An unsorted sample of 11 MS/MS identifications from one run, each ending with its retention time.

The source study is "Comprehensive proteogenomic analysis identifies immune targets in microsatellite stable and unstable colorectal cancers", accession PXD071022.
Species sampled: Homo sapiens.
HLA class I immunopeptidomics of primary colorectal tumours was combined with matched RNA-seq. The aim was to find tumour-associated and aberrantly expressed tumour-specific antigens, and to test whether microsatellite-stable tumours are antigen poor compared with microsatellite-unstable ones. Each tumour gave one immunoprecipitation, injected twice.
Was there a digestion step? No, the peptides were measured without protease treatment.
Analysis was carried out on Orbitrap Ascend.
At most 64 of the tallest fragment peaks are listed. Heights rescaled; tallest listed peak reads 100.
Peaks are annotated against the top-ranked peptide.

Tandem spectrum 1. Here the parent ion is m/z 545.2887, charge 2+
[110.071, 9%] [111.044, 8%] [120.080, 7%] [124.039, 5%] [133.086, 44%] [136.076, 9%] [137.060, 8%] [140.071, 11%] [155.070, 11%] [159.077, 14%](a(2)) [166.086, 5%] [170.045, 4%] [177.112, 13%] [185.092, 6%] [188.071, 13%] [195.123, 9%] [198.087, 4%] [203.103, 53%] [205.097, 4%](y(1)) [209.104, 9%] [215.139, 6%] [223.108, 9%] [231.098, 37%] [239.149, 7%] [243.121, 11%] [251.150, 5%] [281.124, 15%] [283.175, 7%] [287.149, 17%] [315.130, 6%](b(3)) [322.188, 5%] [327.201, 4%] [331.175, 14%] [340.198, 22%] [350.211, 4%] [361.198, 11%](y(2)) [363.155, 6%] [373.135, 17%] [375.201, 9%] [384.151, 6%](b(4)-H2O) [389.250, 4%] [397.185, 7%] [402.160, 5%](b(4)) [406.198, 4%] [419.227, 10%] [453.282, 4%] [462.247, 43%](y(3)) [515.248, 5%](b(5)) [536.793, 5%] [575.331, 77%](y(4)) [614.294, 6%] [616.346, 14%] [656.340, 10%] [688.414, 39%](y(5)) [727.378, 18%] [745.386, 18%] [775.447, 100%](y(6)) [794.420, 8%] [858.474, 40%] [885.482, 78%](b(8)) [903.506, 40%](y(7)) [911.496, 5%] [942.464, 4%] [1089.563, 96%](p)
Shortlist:
- GEQSLLTRW (99%)
Retention time: 83.3 min

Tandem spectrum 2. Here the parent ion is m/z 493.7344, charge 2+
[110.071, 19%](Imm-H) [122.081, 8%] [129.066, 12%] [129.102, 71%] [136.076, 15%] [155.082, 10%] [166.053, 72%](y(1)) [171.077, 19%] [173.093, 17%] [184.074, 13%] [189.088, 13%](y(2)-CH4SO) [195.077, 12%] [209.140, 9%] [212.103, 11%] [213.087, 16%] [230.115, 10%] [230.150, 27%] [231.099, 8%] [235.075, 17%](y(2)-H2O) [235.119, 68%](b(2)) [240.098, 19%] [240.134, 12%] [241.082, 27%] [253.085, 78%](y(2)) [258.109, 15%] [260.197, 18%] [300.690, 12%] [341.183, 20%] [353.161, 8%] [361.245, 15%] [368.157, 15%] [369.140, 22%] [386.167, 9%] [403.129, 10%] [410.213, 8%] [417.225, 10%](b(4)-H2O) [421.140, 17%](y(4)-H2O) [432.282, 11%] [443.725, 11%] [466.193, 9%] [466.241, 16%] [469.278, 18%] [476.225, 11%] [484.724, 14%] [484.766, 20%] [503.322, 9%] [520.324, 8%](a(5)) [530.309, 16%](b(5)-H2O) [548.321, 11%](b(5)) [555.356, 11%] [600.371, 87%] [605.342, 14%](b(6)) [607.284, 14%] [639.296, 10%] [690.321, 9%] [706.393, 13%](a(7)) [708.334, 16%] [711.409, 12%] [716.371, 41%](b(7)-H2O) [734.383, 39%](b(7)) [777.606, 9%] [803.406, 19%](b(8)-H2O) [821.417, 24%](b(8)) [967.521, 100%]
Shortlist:
- HPTVIGESM[Oxidation] (99%)
Another precursor seems to contribute: QEQPAATKI (2+), giving b(2) 258.11, y(2) 260.20, y(3) 361.25, b(3) 386.17, y(4) 432.28, y(5) 503.32, y(6) 600.37
Retention time: 29.3 min

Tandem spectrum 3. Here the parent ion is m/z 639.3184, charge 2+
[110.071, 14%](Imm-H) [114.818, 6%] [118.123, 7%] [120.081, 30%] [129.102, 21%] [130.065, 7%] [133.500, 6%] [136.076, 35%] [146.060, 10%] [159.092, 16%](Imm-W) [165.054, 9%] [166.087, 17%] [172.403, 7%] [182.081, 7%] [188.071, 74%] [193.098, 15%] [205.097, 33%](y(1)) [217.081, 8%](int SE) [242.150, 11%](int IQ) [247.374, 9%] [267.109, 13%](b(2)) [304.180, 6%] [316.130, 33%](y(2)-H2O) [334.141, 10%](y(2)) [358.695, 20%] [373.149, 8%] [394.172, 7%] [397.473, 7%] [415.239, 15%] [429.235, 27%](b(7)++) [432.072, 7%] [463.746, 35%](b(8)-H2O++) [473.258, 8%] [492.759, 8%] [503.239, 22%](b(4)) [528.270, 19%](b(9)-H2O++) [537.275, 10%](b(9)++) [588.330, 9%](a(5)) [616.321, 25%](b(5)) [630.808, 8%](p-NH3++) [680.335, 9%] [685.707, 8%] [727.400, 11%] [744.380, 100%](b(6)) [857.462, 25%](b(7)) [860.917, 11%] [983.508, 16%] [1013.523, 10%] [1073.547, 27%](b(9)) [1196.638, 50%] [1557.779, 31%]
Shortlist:
- HEVHIQLSEW (99%)
Retention time: 76.9 min

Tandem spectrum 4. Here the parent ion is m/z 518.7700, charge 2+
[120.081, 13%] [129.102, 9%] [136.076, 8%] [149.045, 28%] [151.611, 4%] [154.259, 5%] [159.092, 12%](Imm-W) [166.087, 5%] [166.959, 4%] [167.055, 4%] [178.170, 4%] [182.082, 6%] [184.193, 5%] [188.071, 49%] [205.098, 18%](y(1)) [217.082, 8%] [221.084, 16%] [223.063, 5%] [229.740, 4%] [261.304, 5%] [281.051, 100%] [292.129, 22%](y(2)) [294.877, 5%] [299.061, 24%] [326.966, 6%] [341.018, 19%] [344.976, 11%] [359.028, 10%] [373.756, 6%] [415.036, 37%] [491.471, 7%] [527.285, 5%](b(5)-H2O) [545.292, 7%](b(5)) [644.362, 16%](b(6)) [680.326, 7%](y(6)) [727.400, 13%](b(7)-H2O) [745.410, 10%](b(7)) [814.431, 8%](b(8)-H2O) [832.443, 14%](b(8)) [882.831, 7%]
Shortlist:
- KEVTSVTSW (99%)
Retention time: 58.7 min

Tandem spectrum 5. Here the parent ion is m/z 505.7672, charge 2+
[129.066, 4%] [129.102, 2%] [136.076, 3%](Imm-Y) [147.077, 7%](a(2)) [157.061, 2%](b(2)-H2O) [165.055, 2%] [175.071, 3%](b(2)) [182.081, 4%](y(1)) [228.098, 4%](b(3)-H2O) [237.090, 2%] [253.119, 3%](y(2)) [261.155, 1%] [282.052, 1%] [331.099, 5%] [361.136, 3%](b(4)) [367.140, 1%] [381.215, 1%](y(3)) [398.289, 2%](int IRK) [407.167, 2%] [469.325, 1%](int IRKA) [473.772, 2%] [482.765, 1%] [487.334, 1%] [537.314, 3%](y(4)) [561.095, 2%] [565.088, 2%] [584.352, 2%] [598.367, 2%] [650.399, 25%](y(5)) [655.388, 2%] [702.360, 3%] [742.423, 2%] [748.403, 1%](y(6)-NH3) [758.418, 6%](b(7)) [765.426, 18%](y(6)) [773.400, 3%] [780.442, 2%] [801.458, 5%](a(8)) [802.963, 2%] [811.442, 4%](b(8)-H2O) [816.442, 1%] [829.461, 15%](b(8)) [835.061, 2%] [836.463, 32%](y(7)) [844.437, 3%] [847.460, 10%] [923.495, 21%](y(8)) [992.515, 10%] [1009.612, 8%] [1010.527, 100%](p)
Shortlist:
- SSADIRKAY (99%)
Retention time: 26.5 min

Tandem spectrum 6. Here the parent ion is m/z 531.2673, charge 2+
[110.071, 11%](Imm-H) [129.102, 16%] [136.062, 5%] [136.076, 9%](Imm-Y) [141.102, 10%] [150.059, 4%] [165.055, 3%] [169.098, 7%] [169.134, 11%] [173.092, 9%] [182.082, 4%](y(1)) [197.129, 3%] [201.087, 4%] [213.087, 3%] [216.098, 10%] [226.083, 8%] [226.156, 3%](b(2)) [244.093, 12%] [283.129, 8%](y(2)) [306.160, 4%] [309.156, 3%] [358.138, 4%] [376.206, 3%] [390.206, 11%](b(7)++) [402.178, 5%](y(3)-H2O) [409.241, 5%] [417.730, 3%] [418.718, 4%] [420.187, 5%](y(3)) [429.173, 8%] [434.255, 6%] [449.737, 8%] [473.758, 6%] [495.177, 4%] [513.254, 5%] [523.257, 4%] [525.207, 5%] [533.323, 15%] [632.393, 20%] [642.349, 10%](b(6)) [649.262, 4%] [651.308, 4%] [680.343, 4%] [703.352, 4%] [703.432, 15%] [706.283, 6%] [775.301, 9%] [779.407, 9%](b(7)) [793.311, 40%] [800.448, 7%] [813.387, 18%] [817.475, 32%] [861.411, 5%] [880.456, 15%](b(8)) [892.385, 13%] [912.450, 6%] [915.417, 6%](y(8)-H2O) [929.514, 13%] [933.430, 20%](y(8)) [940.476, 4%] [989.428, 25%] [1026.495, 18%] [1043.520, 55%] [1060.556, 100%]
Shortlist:
- KPDSTLHTY (99%)
Another precursor seems to contribute: NENAVVKRM (2+), giving y(1) 150.06, b(2) 244.09, y(2) 306.16, b(3) 358.14, b(4) 429.17, y(3) 434.26, y(4) 533.32, y(5) 632.39, y(6) 703.43, y(7) 817.48
Retention time: 26.6 min

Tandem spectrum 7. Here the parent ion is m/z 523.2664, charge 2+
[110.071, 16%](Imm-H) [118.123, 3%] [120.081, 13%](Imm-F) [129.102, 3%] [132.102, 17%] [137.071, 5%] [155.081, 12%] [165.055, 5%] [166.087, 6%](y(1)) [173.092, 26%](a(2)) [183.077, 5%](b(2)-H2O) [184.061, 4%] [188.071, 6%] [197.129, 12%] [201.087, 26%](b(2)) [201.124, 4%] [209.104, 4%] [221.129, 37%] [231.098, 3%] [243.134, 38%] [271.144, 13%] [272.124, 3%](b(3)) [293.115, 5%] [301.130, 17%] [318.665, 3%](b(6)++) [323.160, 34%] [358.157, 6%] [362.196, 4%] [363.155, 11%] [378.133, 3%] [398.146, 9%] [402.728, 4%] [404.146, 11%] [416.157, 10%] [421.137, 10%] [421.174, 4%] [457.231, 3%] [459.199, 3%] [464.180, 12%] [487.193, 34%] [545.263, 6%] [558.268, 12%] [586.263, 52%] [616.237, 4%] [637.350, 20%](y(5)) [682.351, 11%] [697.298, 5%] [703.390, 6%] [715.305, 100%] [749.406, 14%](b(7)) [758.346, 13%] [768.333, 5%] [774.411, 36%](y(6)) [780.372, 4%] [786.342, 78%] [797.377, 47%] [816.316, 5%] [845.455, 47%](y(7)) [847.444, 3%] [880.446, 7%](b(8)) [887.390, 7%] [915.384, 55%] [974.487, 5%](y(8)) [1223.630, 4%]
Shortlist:
- AEAHARLMF (99%)
Another precursor seems to contribute: HYDAVEAEL (2+), giving y(1) 132.10, b(2) 301.13, b(3) 416.16, b(4) 487.19, b(5) 586.26, b(6) 715.31, b(7) 786.34, b(8) 915.38
Retention time: 57.9 min

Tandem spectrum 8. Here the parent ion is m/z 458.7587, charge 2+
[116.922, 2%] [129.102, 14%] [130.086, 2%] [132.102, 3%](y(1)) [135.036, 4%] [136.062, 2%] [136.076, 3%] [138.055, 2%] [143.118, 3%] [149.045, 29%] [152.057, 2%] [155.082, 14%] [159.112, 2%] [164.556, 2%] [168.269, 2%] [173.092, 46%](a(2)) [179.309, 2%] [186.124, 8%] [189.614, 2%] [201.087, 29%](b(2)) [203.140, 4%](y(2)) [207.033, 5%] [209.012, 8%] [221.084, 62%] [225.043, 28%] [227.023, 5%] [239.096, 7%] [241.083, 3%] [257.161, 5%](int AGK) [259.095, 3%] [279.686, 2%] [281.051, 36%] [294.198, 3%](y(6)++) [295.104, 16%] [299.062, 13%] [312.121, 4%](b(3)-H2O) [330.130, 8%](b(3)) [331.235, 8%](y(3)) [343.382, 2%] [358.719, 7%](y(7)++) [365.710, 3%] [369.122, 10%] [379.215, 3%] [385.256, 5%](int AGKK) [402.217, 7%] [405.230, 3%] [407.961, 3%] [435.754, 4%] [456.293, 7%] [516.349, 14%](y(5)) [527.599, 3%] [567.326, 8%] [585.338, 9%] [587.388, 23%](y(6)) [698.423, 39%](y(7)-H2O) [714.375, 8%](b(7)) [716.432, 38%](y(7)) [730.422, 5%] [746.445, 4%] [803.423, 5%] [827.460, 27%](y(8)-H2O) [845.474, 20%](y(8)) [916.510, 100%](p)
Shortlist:
- AEEAGKKAL (99%)
Retention time: 12.6 min

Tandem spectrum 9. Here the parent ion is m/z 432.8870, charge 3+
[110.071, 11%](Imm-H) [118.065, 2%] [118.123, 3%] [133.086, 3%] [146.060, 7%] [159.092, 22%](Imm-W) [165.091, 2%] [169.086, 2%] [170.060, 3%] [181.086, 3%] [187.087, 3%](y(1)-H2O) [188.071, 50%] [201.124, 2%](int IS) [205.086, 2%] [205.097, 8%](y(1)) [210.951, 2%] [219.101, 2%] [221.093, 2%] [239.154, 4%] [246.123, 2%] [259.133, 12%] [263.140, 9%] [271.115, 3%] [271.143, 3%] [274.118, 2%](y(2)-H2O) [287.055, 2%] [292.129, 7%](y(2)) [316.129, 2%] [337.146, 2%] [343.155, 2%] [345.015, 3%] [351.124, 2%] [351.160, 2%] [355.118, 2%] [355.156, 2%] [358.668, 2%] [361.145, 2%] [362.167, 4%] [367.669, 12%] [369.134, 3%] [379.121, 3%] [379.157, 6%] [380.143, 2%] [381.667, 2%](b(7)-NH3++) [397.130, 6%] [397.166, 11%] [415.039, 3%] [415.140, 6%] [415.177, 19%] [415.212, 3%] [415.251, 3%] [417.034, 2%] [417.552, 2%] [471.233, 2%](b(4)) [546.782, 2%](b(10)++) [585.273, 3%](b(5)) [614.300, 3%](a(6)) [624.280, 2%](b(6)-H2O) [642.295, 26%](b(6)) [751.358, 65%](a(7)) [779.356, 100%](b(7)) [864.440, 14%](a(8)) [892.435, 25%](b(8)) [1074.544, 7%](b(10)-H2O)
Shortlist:
- REQGNGHIISW (99%)
Retention time: 60.2 min

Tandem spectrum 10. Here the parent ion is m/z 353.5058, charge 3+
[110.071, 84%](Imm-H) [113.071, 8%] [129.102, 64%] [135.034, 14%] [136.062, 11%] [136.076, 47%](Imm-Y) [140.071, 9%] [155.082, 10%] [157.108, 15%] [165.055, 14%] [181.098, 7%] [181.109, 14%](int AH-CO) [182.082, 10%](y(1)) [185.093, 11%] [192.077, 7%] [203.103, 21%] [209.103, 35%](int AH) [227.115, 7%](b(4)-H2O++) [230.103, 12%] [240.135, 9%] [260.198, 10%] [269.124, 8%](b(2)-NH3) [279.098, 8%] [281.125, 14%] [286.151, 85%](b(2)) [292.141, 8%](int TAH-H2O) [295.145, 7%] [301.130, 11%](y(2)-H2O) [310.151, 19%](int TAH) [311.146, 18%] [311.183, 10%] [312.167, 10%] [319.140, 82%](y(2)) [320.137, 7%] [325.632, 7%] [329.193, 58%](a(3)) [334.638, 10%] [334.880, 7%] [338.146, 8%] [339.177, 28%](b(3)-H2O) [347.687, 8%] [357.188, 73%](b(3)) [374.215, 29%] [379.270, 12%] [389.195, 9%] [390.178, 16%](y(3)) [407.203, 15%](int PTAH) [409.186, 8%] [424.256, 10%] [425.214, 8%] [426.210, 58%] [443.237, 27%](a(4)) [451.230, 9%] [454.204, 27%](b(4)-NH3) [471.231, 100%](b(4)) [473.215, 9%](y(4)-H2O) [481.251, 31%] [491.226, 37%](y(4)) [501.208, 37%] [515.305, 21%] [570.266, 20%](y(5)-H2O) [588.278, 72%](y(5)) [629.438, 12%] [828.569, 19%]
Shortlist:
- REANPTAHY (99%)
Retention time: 19.1 min

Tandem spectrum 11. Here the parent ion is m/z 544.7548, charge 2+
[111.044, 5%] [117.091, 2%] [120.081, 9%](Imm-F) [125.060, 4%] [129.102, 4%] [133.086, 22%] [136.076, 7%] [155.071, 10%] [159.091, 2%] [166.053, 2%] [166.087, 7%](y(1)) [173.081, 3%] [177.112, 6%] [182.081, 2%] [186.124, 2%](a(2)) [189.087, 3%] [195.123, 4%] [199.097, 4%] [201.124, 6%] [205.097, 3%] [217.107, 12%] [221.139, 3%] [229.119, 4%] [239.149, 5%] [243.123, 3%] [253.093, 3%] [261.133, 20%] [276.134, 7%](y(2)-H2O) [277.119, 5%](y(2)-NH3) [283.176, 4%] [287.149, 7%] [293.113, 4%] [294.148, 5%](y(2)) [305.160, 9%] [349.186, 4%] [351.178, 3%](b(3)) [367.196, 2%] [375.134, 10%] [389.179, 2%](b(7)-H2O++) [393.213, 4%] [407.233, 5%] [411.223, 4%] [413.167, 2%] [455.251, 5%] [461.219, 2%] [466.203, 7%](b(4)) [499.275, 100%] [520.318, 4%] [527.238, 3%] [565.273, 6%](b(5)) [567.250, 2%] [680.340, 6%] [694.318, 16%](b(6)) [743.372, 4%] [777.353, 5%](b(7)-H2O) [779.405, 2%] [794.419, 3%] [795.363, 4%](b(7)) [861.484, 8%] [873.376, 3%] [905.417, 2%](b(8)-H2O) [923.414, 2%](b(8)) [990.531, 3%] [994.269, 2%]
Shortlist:
- NVHDVETQF (99%)
Another precursor seems to contribute: VENNLILKM[Oxidation] (2+), giving y(1) 166.05, b(2) 229.12, y(3) 407.23, y(4) 520.32, y(7) 861.48, y(8) 990.53
Retention time: 52.1 min